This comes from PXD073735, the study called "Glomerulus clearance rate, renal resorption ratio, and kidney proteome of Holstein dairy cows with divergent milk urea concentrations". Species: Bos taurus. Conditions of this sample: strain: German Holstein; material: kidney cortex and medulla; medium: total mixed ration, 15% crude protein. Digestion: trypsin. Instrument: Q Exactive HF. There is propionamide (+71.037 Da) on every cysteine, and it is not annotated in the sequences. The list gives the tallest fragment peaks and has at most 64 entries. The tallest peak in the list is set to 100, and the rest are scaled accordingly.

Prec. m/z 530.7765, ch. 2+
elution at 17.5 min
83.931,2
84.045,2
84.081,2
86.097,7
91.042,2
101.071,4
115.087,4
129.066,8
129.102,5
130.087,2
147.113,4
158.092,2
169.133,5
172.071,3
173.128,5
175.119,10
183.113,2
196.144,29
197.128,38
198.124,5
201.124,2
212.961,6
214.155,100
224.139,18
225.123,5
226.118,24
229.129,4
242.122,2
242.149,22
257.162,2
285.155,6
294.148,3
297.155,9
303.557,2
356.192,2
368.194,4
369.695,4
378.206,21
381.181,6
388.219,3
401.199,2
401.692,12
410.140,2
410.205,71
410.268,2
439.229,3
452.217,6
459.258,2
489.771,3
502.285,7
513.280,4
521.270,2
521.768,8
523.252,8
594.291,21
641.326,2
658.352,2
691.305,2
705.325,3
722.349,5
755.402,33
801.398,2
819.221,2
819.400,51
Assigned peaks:
Q-NH3 immonium: 84.045
K-NH3 immonium: 84.081
L/I immonium: 86.097
a1: 101.071
y1-H2O: 129.102
y1-NH3: 130.087
y1: 147.113
PQ-CO internal: 198.124
a2: 214.155
b2-H2O: 224.139
b2-NH3: 225.123
PQ internal: 226.118
b2: 242.149
y2: 294.148
PQA internal: 297.155
PQAA internal: 368.194
y8-CH4SO^2: 378.206
y3: 381.181
y4-CH4SO: 388.219
y8-H2O^2: 401.199
y8-NH3^2: 401.692
y8^2: 410.205
PQAAA internal: 439.229
y4: 452.217
y5-CH4SO: 459.258
b5-NH3: 521.270
p-H2O^2: 521.768
y5: 523.252
y6: 594.291
y7-CH4SO: 658.352
y7-NH3: 705.325
y7: 722.349
y8-CH4SO: 755.402
y8-H2O: 801.398
y8: 819.400
Candidates, best first: {"QIPQAAASM(+15.99)K": "99%"}
Mods: oxidation on M9; Theoretical neutral mass: 1059.5383 Da; Precursor neutral mass: 1059.538 Da